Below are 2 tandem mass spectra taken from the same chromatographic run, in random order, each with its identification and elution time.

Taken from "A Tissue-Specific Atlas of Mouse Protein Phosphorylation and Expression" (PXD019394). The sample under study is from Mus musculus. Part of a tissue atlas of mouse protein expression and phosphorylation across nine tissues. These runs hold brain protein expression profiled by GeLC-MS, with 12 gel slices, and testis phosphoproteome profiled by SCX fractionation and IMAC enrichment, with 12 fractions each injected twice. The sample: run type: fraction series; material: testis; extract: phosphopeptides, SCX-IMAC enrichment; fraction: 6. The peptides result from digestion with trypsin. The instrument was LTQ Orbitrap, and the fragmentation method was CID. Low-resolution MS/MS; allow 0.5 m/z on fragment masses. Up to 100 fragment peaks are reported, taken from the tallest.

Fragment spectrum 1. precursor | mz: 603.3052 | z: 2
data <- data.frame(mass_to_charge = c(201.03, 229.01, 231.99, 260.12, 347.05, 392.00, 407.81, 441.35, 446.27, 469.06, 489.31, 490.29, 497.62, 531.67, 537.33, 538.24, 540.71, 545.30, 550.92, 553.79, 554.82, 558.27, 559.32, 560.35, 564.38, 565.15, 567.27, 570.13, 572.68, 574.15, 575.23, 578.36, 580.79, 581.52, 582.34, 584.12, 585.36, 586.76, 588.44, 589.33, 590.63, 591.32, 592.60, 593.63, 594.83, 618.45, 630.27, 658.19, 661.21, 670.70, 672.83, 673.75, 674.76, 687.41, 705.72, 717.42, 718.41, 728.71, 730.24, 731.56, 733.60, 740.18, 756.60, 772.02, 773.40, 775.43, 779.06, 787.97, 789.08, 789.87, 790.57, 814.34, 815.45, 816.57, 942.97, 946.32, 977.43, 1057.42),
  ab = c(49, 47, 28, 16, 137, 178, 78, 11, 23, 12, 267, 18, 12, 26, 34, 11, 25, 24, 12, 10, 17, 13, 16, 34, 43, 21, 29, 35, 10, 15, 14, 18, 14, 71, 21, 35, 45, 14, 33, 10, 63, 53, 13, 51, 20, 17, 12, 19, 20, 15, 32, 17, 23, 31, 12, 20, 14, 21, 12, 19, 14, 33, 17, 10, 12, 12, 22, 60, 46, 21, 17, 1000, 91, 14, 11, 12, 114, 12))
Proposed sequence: DLYPEVNDIK
ID confidence: 99%
Other candidates: nothing close
Fragment matches: y_5 588.44, y_7 814.34, y_7^2 407.81, y_8 977.43, b_2 229.01, b_3 392.00, y_5-H2O 570.13, a_2 201.03, y_4 or b_4 489.31, y_5+i 589.33, y_7+i 815.45
Eluted at 41.4 min

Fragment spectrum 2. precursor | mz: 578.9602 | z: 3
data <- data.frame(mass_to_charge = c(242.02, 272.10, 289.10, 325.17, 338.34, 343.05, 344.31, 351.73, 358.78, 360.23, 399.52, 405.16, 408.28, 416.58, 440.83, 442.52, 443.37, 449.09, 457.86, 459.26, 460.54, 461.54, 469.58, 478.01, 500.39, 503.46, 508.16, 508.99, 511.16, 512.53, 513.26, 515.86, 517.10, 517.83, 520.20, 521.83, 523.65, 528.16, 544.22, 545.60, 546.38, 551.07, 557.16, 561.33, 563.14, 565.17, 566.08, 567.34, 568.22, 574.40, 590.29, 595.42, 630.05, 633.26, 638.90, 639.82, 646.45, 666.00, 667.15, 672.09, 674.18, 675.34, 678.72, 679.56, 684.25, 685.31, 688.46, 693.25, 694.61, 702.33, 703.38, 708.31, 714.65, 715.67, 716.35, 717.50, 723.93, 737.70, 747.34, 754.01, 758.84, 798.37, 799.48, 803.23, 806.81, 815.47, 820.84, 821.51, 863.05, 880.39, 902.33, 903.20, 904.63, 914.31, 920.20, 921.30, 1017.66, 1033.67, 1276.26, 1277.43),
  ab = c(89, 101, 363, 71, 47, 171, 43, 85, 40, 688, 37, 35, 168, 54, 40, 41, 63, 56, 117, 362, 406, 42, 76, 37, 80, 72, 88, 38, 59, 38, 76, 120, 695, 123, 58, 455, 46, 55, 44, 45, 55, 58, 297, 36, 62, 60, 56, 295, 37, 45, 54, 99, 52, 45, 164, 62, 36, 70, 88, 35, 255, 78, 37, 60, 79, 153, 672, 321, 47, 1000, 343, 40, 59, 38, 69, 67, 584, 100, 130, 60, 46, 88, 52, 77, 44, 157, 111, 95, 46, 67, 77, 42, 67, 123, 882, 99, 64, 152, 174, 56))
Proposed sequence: LESDTFQVLQDVANR
ID confidence: 99%
Other candidates: nothing close
Fragment matches: y_2 289.10, y_3 360.23, y_4 459.26, y_5 574.40, y_6 702.33, y_6^2 351.73, y_7 815.47, y_7^2 408.28, y_8 914.31, y_8^2 457.86, y_9^2 521.83, y_10^2 595.42, y_13^2 747.34, b_6 693.25, b_7 821.51, b_8 920.20, b_8^2 460.54, b_9 1033.67, b_9^2 517.10, b_11^2 638.90, b_12^2 688.46, b_13^2 723.93, y_2-NH3 272.10, y_3-NH3 343.05, y_5-NH3 557.16, y_6-NH3 685.31, y_7-NH3 798.37, b_5-H2O 528.16, b_9-H2O^2 508.16, y_7-NH3+i 799.48, b_8+i 921.30
Eluted at 51.1 min